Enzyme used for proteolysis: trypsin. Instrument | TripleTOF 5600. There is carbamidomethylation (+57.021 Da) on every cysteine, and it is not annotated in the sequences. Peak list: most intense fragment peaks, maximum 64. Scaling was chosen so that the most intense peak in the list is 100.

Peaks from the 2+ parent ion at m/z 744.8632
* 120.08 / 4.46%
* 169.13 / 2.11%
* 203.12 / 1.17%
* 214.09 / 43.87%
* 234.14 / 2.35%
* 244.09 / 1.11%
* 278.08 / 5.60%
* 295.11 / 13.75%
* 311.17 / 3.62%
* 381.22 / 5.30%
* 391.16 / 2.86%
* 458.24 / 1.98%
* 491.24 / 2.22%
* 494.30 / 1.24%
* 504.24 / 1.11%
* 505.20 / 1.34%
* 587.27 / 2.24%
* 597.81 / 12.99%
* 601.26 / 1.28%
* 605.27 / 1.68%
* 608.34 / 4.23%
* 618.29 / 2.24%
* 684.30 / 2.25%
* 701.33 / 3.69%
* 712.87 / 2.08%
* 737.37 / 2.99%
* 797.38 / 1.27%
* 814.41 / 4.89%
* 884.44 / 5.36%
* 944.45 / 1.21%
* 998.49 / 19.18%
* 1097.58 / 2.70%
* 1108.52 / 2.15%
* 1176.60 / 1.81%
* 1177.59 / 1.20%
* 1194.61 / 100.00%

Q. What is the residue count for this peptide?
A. It has 12 residues.

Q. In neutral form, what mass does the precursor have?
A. Neutral mass: 1487.712 Da; formula: (m/z − 1.00728) × 2.

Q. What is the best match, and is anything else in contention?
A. FM[+15.9949]PVNFENIFSK
Certainty: 90%

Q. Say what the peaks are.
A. {"y2": 234.14, "y3": 381.22, "y4": 494.30, "y5": 608.34, "y6": 737.37, "y7": 884.44, "y8": 998.49, "y9": 1097.58, "y10": 1194.61, "y10 2+": 597.81, "b2": 295.11, "b4": 491.24, "b5": 605.27, "b9": 1108.52, "y10-H2O": 1176.60, "y10-NH3": 1177.59, "b5-H2O": 587.27, "precursor-CH4SO 2+": 712.87, "internal EN": 244.09, "internal PVN": 311.17, "internal NFE": 391.16, "internal PVNF": 458.24, "internal FENI": 504.24, "immonium F": 120.08}

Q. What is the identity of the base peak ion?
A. The peak at m/z 1194.61 is assigned to y10, which represents the last 10 residues (PVNFENIFSK), charge 1+.

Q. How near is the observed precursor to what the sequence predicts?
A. A theoretical m/z of 744.8632 puts the error at 0.0 ppm.